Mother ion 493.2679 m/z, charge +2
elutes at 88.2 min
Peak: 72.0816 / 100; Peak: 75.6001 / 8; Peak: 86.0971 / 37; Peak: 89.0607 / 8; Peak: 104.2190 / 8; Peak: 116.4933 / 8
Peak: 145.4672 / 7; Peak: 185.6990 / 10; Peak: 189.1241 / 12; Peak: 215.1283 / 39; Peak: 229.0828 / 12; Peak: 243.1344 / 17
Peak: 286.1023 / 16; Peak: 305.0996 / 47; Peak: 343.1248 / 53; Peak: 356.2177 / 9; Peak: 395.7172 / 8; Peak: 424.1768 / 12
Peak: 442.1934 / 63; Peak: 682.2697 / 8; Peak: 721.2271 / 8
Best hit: (+27.99)-EAGGVIELVA (90%)
Monoisotopic mass: 984.5128 Da
Precursor mass error: +8.6 ppm
Explained intensity: 67%
Protein: Large ribosomal subunit protein uL15 (SMACR_02651, A0A8S9A377)
Protein positions: 140-149
Order not fixed by the main ion series: E1-A2, I6-L8, V9-A10
What each peak is: 189.1241 [y2], 229.0828 [b2], 286.1023 [b3], 343.1248 [b4], 442.1934 [b5], 424.1768 [b5-18], 243.1344 [IE internal], 356.2177 [IEL internal], 72.0816 [Imm-V], 86.0971 [Imm-L/I]

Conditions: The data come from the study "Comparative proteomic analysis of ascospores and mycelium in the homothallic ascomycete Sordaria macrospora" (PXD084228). Origin (species): Sordaria macrospora. Proteolysis was carried out with trypsin. The instrument was Q Exactive HF, and the fragmentation method was HCD.